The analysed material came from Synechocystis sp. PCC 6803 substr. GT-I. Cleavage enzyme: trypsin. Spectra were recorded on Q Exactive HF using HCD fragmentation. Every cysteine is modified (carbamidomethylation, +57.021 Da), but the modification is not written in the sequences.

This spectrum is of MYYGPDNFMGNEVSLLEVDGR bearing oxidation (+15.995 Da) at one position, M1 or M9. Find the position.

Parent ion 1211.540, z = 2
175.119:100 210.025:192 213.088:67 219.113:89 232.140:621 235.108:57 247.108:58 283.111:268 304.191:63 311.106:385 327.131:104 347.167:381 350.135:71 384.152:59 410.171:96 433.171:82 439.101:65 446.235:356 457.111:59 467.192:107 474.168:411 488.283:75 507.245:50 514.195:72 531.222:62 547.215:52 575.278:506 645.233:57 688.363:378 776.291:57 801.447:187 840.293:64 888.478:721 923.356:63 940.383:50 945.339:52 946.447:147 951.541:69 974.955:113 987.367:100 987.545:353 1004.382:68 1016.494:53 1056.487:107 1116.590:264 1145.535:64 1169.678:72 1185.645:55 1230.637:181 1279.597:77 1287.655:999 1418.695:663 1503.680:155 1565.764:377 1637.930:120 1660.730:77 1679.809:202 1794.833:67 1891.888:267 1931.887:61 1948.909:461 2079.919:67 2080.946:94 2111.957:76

There is a fit between b3+ at 474.168, y13+ at 1418.695 and y18+ at 1948.909 and M1, and none between b3+ at 474.168, y13+ at 1418.695 and y18+ at 1948.909 and M9. Answer: M1 (M[Oxidation]YYGPDNFMGNEVSLLEVDGR).

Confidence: 0.99
Annotation:
175.119 y1+
213.088 internal-PD
232.140 y2+
247.108 b2-CH4SO+
283.111 a2+
311.106 b2+
327.131 internal-PDN
347.167 y3+
384.152 internal-GPDN
410.171 b3-CH4SO+
433.171 internal-YGPD
446.235 y4+
467.192 b4-CH4SO+
474.168 b3+
575.278 y5+
688.363 y6+
801.447 y7+
840.293 b7-NH3+
888.478 y8+
940.383 b8-CH4SO+
946.447 y17++
974.955 y18++
987.545 y9+
1004.382 b8+
1056.487 y19++
1116.590 y10+
1230.637 y11+
1287.655 y12+
1418.695 y13+
1565.764 y14+
1679.809 y15+
1794.833 y16+
1891.888 y17+
1931.887 y18-NH3+
1948.909 y18+
2111.957 y19+